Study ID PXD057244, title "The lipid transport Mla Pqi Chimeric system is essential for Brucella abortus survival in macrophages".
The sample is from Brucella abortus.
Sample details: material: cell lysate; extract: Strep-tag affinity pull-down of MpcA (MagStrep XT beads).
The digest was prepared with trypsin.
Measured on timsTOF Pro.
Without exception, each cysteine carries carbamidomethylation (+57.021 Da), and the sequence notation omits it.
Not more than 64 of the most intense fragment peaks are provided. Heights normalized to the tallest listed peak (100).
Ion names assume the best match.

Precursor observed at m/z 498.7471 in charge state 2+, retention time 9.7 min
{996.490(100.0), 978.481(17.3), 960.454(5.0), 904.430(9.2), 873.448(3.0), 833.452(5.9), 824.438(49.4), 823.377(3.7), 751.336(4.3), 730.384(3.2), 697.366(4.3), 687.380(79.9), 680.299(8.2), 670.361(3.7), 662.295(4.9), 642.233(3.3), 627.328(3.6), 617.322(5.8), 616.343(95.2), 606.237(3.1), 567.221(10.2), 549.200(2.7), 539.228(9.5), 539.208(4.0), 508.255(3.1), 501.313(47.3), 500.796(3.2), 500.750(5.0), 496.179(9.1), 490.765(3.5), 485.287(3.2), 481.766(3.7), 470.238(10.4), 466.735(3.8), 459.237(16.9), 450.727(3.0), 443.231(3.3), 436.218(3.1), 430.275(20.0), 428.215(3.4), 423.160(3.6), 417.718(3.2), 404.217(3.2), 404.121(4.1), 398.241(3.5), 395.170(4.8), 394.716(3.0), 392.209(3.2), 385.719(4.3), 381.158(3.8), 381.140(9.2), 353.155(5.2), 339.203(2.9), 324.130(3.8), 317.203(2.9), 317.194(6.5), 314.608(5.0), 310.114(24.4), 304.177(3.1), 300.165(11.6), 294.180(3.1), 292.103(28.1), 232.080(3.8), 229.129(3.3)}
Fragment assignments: y3 +AAR = 317.194, y4 +L = 430.275, y5 +A = 501.313, y6 +D = 616.343, y7 +A = 687.380, y8 +H = 824.438, y9++ +D = 470.238, b3 +GDH = 310.114, b4 +A = 381.158, b5 +D = 496.179, b6 +A = 567.221, b7 +L = 680.299, b8 +A = 751.336, y2-NH3 = 229.129, y3-NH3 = 300.165, y7-NH3 = 670.361, y8-NH3++ = 404.217, b3-H2O = 292.103, b6-H2O = 549.200, b7-H2O = 662.295, a4 = 353.155, prec = 996.490, internal DHA = 324.130, internal HADA = 395.170
Putative peptide: GDHADALAAR
Confidence: confident
Calculated monoisotopic mass: 995.4785 Da
Error: +1.2 ppm
Bond coverage: 8 of 9
Species: Brucella abortus
Precursor neutral mass: 995.480 Da
Order taken from the database: A9-R10